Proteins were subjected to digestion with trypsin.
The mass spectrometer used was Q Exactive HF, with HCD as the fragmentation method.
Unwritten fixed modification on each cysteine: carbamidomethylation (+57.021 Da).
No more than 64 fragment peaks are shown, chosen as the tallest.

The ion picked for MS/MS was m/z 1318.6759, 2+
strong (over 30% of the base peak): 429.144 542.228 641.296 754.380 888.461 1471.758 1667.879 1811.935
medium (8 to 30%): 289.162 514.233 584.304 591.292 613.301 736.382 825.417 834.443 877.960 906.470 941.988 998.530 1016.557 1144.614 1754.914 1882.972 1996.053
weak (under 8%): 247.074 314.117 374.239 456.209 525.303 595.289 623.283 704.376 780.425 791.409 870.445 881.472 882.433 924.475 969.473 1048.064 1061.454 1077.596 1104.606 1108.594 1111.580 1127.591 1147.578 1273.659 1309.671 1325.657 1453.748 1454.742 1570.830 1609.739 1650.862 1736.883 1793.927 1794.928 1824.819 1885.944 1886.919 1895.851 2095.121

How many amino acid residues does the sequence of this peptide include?
25 residues.

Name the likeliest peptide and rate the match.
[Gln->pyro-Glu]-QAMDLVLAGSPVPTEQKPSIGCNIK - 0.99

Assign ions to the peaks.
internal-MD at 247.074; b3 at 314.117; y3 at 374.239; b4 at 429.144; internal-PTEQ at 456.209; a5 at 514.233; b5 at 542.228; internal-PTEQK at 584.304; y5 at 591.292; a6 at 613.301; b6-H2O at 623.283; b6 at 641.296; y6 at 704.376; y13++ at 736.382; b7 at 754.380; y7 at 791.409; b8 at 825.417; y15++ at 834.443; y8-H2O at 870.445; y16++ at 877.960; b9 at 882.433; y8 at 888.461; y17++ at 906.470; y18++ at 941.988; b10 at 969.473; y19++ at 998.530; y9 at 1016.557; y20++ at 1048.064; y21++ at 1104.606; y10-NH3 at 1127.591; y10 at 1144.614; b12-H2O at 1147.578; y11 at 1273.659; parent-H2O++ at 1309.671; y13-H2O at 1453.748; y13-NH3 at 1454.742; y13 at 1471.758; y14 at 1570.830; y15-NH3 at 1650.862; y15 at 1667.879; y16 at 1754.914; y17-H2O at 1793.927; y17-H2O 13C at 1794.928; y17 at 1811.935; y18 at 1882.972; y19 at 1996.053; y20 at 2095.121

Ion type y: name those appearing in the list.
y3, y5, y6, y7, y8, y9, y10, y11, y13, y14, y15, y16, y17, y18, y19, y20 and y21.

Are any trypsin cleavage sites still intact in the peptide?
No, none.

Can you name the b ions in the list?
b3, b4, b5, b6, b7, b8, b9 and b10.